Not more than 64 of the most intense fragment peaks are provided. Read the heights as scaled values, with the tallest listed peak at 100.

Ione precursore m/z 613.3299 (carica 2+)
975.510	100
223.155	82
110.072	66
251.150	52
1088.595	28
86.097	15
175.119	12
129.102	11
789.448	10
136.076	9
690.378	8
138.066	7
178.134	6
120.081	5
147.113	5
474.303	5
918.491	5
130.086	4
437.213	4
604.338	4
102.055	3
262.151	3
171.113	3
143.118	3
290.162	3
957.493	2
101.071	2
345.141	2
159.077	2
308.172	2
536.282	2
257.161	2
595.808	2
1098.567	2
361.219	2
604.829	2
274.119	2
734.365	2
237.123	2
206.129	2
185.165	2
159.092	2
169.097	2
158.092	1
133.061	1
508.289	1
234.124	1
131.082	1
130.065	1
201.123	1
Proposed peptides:
* HIGEVSELSVR	0.99
Mods: none | Calculated mass: 1224.6463 Da | Error: -0.8 ppm | Matched intensity: 83% | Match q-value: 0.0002 | Stretches of unproven order: S6-E7, S9-V10
Labelled peaks: [(175.12, "y1"), (361.22, "y3"), (474.30, "y4"), (690.38, "y6"), (789.45, "y7"), (918.49, "y8"), (975.51, "y9"), (1088.60, "y10"), (251.15, "b2"), (308.17, "b3"), (437.21, "b4"), (536.28, "b5"), (158.09, "y1-NH3"), (257.16, "y2-NH3"), (957.49, "y9-H2O"), (290.16, "b3-H2O"), (223.16, "a2"), (508.29, "a5"), (143.12, "internal IG-CO"), (171.11, "internal IG"), (201.12, "internal LS"), (86.10, "imm(L/I)"), (102.06, "imm(E)"), (110.07, "imm(H)")]

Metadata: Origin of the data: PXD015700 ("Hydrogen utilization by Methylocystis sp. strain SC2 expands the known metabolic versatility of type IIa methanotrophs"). Sample: Methylocystis hydrogenophila. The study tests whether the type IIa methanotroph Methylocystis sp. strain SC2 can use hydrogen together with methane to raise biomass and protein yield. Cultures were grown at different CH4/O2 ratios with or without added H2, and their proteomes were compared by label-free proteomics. Experimental condition: strain: SC2; material: cells. Enzyme: trypsin. Spectra from Q Exactive.